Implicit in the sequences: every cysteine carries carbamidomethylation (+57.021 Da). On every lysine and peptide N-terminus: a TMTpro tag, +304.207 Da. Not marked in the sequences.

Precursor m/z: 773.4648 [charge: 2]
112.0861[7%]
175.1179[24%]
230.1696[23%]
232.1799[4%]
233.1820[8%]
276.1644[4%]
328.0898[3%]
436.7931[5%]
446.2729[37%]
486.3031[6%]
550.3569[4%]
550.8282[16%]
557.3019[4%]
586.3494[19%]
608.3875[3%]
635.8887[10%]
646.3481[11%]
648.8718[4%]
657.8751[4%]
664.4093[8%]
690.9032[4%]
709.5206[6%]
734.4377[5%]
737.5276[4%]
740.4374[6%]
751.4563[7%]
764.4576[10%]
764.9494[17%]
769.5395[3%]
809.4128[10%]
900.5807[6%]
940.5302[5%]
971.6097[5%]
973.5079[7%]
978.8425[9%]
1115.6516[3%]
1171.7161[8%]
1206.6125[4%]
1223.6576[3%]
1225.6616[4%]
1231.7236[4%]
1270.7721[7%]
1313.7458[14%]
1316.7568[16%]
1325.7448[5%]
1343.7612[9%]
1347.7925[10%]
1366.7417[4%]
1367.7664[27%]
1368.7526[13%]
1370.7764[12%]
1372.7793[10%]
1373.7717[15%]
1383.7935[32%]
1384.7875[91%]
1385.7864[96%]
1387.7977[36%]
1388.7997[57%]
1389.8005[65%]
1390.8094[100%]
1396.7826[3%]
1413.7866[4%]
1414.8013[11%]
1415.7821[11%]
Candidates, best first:
  KYAEAVTR, confident, 99%
Mods: only the fixed ones
Chemical formula: C57[13C]14H118N14[15N]4O19
Calculated monoisotopic mass: 1544.9172 Da
Precursor mass error: -1.4 ppm
Explained intensity: 21%
Bonds covered: 7 of 7
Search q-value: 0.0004
Protein: Phosphoglycerate kinase 1 (PGK1, P00558)
Observed mass: 1544.915 Da
Residues whose order the peaks leave open: none
Marked peaks: Imm-R-17 112.0861, y1 175.1179, y2 276.1644, y4 446.2729, b4^2 550.8282, y5-18 557.3019, b5^2 586.3494, b6^2 635.8887, y6 646.3481, a1 709.5206, b1 737.5276, prec-18^2 764.4576, prec-17^2 764.9494, y7 809.4128, b2 900.5807, b3 971.6097, b5 1171.7161, b6 1270.7721

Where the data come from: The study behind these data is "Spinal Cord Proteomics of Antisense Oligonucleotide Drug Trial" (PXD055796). Sampled organism(s): Homo sapiens. Proteins were proteolysed with trypsin. Which instrument and fragmentation? Orbitrap Astral and HCD.